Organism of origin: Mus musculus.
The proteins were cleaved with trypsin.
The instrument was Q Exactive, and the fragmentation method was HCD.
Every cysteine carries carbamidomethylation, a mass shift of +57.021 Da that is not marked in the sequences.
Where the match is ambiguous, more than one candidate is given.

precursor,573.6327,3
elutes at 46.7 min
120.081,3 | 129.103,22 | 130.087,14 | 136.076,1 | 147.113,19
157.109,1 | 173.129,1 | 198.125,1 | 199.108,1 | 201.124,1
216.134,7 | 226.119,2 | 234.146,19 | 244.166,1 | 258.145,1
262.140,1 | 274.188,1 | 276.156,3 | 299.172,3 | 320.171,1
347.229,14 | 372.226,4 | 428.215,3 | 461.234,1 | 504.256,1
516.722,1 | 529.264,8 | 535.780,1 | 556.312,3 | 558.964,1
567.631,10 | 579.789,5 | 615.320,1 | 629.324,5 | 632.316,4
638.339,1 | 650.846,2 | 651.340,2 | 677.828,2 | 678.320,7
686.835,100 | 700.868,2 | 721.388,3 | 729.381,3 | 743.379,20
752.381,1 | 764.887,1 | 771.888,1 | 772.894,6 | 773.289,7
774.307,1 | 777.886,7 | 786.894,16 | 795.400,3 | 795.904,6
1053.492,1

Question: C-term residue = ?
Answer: Residue: lysine (K).

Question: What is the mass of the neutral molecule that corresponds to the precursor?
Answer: Take the m/z, subtract 1.00728, multiply what remains by 3, and you get 1717.876 Da.

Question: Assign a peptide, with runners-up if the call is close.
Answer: RYPSQPRGDTVDLSK
Confidence in the match: 99%

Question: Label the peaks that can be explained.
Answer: 129.103 -> y1-H2O; 130.087 -> y1-NH3; 136.076 -> imm. Y; 147.113 -> y1; 173.129 -> internal-TV-CO; 198.125 -> internal-QP-CO; 201.124 -> internal-TV; 216.134 -> y2-H2O; 226.119 -> internal-QP; 234.146 -> y2; 320.171 -> b2; 347.229 -> y3; 504.256 -> b4; 529.264 -> b9++; 535.780 -> y10-NH3++; 567.631 -> parent-H2O+++; 579.789 -> b10++; 629.324 -> b11++; 632.316 -> b5; 677.828 -> b12-H2O++; 678.320 -> b12-NH3++; 686.835 -> b12++; 743.379 -> b13++; 772.894 -> y14-H2O++; 777.886 -> b14-H2O++; 786.894 -> b14++

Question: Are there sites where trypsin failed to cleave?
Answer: 2 missed: after R1 and R7.

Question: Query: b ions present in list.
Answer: b2, b4, b5, b9, b10, b11, b12, b13 and b14.

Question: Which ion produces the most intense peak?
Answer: m/z 686.835 = b12++; the first 12 residues (RYPSQPRGDTVD), charge 2+.